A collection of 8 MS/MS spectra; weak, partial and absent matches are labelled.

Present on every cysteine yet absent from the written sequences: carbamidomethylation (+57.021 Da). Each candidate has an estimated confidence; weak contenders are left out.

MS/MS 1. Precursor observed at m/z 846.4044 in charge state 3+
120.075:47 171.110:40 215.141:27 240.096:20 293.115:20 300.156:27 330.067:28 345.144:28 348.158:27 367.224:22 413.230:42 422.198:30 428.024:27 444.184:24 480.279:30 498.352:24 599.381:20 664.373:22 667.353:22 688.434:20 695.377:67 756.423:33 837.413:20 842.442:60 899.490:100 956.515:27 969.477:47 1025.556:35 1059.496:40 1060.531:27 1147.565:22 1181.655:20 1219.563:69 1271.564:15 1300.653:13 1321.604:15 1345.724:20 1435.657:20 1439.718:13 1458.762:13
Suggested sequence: GLELLTFAEQDTCCGFGGTFSVK (90%)
Modified residues: only the fixed ones
Calculated monoisotopic mass: 2536.1614 Da
Protein's organism: Escherichia coli
Residues whose order the peaks leave open: G1-L2, L4-C13, C14-G15, G17-T19, F20-K23
Annotated peaks:
120.075 47 none
171.110 40 b2
215.141 27 none
240.096 20 none
293.115 20 none
300.156 27 b3
330.067 28 none
345.144 28 internal QDT
348.158 27 internal FAE
367.224 22 none
413.230 42 none
422.198 30 none
428.024 27 none
444.184 24 none
480.279 30 y4
498.352 24 none
599.381 20 none
664.373 22 none
667.353 22 none
688.434 20 none
695.377 67 y7
756.423 33 b7-18
837.413 20 none
842.442 60 y8
899.490 100 none
956.515 27 b9-18
969.477 47 none
1025.556 35 none
1059.496 40 y10
1060.531 27 none
1147.565 22 none
1181.655 20 none
1219.563 69 none
1271.564 15 none
1300.653 13 b12-18
1321.604 15 none
1345.724 20 none
1435.657 20 none
1439.718 13 none
1458.762 13 none

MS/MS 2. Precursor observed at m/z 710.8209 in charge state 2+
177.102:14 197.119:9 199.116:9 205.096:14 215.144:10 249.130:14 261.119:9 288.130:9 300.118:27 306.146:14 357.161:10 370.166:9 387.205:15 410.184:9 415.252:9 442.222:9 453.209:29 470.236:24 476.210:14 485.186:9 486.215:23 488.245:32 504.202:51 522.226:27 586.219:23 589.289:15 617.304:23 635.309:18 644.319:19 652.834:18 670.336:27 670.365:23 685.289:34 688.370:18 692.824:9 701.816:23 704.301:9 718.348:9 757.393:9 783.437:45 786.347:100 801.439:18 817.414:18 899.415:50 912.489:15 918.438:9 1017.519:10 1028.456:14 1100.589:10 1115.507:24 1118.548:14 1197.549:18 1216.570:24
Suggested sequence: GFTSEITVTS[+79.9663]NGK (85%) or GFTSEITVT[+79.9663]SNGK (15%)
Positional isomers that this scan does not fully resolve.
Modified residues: phosphorylation on S10
Calculated monoisotopic mass: 1419.6283 Da
Protein's organism: Escherichia coli
Residues whose order the peaks leave open: G1-F2, T9-K13
Annotated peaks, assuming the first:
177.102 14 a2
197.119 9 none
199.116 9 none
205.096 14 b2
215.144 10 none
249.130 14 none
261.119 9 none
288.130 9 b3-18
300.118 27 none
306.146 14 b3
357.161 10 none
370.166 9 none
387.205 15 y4-98
410.184 9 none
415.252 9 none
442.222 9 none
453.209 29 none
470.236 24 none
476.210 14 none
485.186 9 none
486.215 23 none
488.245 32 y5-98
504.202 51 b5-18
522.226 27 b5
586.219 23 y5
589.289 15 none
617.304 23 b6-18
635.309 18 b6
644.319 19 none
652.834 18 none
670.336 27 none
670.365 23 none
685.289 34 y6
688.370 18 y7-98
692.824 9 none
701.816 23 prec-18(2+)
704.301 9 none
718.348 9 b7-18
757.393 9 none
783.437 45 none
786.347 100 y7
801.439 18 y8-98
817.414 18 b8-18
899.415 50 y8
912.489 15 none
918.438 9 none
1017.519 10 y10-98
1028.456 14 y9
1100.589 10 none
1115.507 24 y10
1118.548 14 y11-98
1197.549 18 none
1216.570 24 none

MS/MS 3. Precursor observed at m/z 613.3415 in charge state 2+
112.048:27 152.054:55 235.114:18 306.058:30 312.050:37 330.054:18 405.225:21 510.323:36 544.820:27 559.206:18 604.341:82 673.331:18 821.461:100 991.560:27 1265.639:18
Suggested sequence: HPAVPVDVVHR (90%)
Modified residues: none
Calculated monoisotopic mass: 1224.6727 Da
Protein's organism: Escherichia coli
Residues whose order the peaks leave open: A3-V4, P5-D7, V8-R11
Annotated peaks:
112.048 27 none
152.054 55 none
235.114 18 none
306.058 30 none
312.050 37 none
330.054 18 none
405.225 21 b4
510.323 36 y4
544.820 27 y10(2+)
559.206 18 none
604.341 82 prec-18(2+)
673.331 18 none
821.461 100 y7
991.560 27 y9
1265.639 18 none

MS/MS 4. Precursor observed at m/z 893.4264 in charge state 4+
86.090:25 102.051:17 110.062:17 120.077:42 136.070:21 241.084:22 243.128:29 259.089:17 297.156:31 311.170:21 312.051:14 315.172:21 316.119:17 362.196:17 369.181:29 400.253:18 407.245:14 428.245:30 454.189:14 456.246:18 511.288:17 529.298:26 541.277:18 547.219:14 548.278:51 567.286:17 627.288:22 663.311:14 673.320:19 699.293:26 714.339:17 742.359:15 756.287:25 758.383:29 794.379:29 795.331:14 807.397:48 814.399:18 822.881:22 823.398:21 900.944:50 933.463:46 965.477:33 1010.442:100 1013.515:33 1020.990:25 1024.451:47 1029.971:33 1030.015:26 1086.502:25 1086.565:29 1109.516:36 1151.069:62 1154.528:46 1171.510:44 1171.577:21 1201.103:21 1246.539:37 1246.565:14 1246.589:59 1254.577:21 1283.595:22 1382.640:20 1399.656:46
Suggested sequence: VTNLTDYGCFVEIEEGVEGLVHVSEMDWTNK (99%)
Modified residues: only the fixed ones
Calculated monoisotopic mass: 3569.6331 Da
Protein's organism: Escherichia coli
Residues whose order the peaks leave open: V1-N3, D6-Y7, G8-C9, V11-E12, G16-V17, E18-L20, H22-V23, S24-M26, W28-K31
Annotated peaks:
86.090 25 none
102.051 17 none
110.062 17 none
120.077 42 none
136.070 21 none
241.084 22 none
243.128 29 none
259.089 17 none
297.156 31 b3-18
311.170 21 none
312.051 14 none
315.172 21 b3
316.119 17 none
362.196 17 none
369.181 29 none
400.253 18 a4
407.245 14 none
428.245 30 b4
454.189 14 none
456.246 18 none
511.288 17 b5-18
529.298 26 b5
541.277 18 none
547.219 14 none
548.278 51 y4
567.286 17 none
627.288 22 b6-17
663.311 14 y5
673.320 19 y11(2+)
699.293 26 none
714.339 17 none
742.359 15 none
756.287 25 none
758.383 29 none
794.379 29 none
795.331 14 none
807.397 48 b7
814.399 18 none
822.881 22 y14(2+)
823.398 21 none
900.944 50 y16(2+)
933.463 46 none
965.477 33 none
1010.442 100 y8
1013.515 33 none
1020.990 25 y18-18(2+)
1024.451 47 b9
1029.971 33 y18(2+)
1030.015 26 none
1086.502 25 y19(2+)
1086.565 29 none
1109.516 36 none
1151.069 62 none
1154.528 46 none
1171.510 44 b10
1171.577 21 none
1201.103 21 none
1246.539 37 y10
1246.565 14 none
1246.589 59 none
1254.577 21 none
1283.595 22 none
1382.640 20 y24(2+)
1399.656 46 none

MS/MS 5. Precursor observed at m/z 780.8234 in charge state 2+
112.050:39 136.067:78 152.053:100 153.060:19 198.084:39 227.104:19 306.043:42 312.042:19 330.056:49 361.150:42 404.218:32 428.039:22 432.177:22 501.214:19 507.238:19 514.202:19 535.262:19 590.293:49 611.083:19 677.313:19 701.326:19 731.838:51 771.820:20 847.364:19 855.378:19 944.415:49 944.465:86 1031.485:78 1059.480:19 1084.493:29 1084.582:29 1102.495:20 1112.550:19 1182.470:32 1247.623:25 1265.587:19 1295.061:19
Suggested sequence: NT[+79.9663]YASPEQWQEK (95%)
Modified residues: phosphorylation on T2
Calculated monoisotopic mass: 1559.6294 Da
Protein's organism: Escherichia coli
Residues whose order the peaks leave open: N1-T2, P6-Q8, Q10-K12
Annotated peaks:
112.050 39 none
136.067 78 none
152.053 100 none
153.060 19 none
198.084 39 b2-98
227.104 19 internal PE
306.043 42 none
312.042 19 none
330.056 49 none
361.150 42 b3-98
404.218 32 y3
428.039 22 none
432.177 22 none
501.214 19 none
507.238 19 y8-18(2+)
514.202 19 none
535.262 19 none
590.293 49 y4
611.083 19 none
677.313 19 none
701.326 19 y5-17
731.838 51 prec-98(2+)
771.820 20 prec-18(2+)
847.364 19 none
855.378 19 none
944.415 49 none
944.465 86 y7
1031.485 78 y8
1059.480 19 b9-98
1084.493 29 y9-18
1084.582 29 none
1102.495 20 y9
1112.550 19 none
1182.470 32 none
1247.623 25 none
1265.587 19 y10
1295.061 19 none

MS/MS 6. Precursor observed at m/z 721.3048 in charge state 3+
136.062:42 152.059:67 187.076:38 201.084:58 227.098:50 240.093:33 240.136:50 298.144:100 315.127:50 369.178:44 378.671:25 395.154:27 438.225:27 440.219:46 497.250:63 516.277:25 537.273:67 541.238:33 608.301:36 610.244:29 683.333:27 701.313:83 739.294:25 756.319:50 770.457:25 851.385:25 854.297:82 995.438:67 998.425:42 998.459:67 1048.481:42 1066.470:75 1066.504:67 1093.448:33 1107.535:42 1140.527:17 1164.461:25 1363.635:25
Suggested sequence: EATEQS[+79.9663]QPAAAPEAPAAEQGE (70%) or EAT[+79.9663]EQSQPAAAPEAPAAEQGE (20%)
Positional isomers that this scan does not fully resolve.
Protein's organism: Escherichia coli
Annotated peaks, assuming the first:
136.062 42 none
152.059 67 none
187.076 38 y2-18
201.084 58 b2
227.098 50 none
240.093 33 none
240.136 50 internal PAA
298.144 100 internal APE
315.127 50 y3-18
369.178 44 internal AAPE
378.671 25 none
395.154 27 none
438.225 27 none
440.219 46 none
497.250 63 none
516.277 25 none
537.273 67 internal PAAAPE
541.238 33 none
608.301 36 none
610.244 29 none
683.333 27 none
701.313 83 y7
739.294 25 none
756.319 50 b7-98
770.457 25 none
851.385 25 none
854.297 82 b7
995.438 67 b10-98
998.425 42 none
998.459 67 y10
1048.481 42 none
1066.470 75 b11-98
1066.504 67 none
1093.448 33 none
1107.535 42 none
1140.527 17 y12
1164.461 25 b11
1363.635 25 b14-98

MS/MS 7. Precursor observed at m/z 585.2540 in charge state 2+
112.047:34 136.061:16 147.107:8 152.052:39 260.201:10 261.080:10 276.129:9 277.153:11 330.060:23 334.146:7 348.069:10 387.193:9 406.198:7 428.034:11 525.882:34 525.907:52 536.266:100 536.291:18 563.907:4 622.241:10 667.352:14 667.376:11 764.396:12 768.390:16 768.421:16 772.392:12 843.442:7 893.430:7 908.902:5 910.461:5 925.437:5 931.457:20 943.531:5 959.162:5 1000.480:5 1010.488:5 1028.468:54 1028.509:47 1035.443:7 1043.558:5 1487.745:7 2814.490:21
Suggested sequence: AS[+79.9663]YTMEFLK (99%)
Modified residues: phosphorylation on S2
Calculated monoisotopic mass: 1168.4876 Da
Protein's organism: Escherichia coli
Residues whose order the peaks leave open: A1-S2, M5-F7, L8-K9
Annotated peaks:
112.047 34 none
136.061 16 none
147.107 8 none
152.052 39 none
260.201 10 y2
261.080 10 none
276.129 9 none
277.153 11 none
330.060 23 none
334.146 7 none
348.069 10 none
387.193 9 none
406.198 7 none
428.034 11 none
525.882 34 none
525.907 52 none
536.266 100 prec-98(2+)
536.291 18 none
563.907 4 none
622.241 10 none
667.352 14 y5
667.376 11 none
764.396 12 none
768.390 16 y6
768.421 16 none
772.392 12 none
843.442 7 none
893.430 7 none
908.902 5 none
910.461 5 none
925.437 5 none
931.457 20 y7
943.531 5 none
959.162 5 none
1000.480 5 y8-98
1010.488 5 none
1028.468 54 none
1028.509 47 none
1035.443 7 none
1043.558 5 none
1487.745 7 none
2814.490 21 none

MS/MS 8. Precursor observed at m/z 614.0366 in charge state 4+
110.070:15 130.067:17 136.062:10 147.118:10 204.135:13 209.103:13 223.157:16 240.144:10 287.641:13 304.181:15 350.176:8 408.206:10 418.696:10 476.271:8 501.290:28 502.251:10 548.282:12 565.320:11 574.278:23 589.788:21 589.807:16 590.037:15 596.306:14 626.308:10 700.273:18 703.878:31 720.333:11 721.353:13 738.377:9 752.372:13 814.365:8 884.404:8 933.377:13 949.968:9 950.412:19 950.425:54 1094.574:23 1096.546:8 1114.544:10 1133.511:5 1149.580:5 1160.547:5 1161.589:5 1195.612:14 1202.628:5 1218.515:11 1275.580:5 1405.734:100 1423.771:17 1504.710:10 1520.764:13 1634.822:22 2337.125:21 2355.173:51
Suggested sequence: HIAHDFNDPLTWS[+79.9663]HNRVEGK (70%) or HIAHDFNDPLT[+79.9663]WSHNRVEGK (20%)
Positional isomers that this scan does not fully resolve.
Protein's organism: Escherichia coli
Annotated peaks, assuming the first:
110.070 15 immonium H
130.067 17 none
136.062 10 none
147.118 10 none
204.135 13 y2
209.103 13 none
223.157 16 a2
240.144 10 none
287.641 13 b5(2+)
304.181 15 b3-18
350.176 8 none
408.206 10 none
418.696 10 none
476.271 8 none
501.290 28 none
502.251 10 none
548.282 12 none
565.320 11 none
574.278 23 b5
589.788 21 none
589.807 16 none
590.037 15 none
596.306 14 none
626.308 10 none
700.273 18 none
703.878 31 none
720.333 11 none
721.353 13 b6
738.377 9 none
752.372 13 y12(2+)
814.365 8 none
884.404 8 b15-98(2+)
933.377 13 b15(2+)
949.968 9 none
950.412 19 b8
950.425 54 none
1094.574 23 none
1096.546 8 none
1114.544 10 none
1133.511 5 none
1149.580 5 none
1160.547 5 b10
1161.589 5 none
1195.612 14 y10-98
1202.628 5 none
1218.515 11 none
1275.580 5 y10-18
1405.734 100 y12-98
1423.771 17 none
1504.710 10 none
1520.764 13 y13-98
1634.822 22 y14-98
2337.125 21 none
2355.173 51 none

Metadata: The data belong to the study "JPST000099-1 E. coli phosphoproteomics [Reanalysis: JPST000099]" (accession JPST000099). Source organism: Escherichia coli. The peptides result from digestion with trypsin. Measurements were performed with TripleTOF 5600 as the instrument.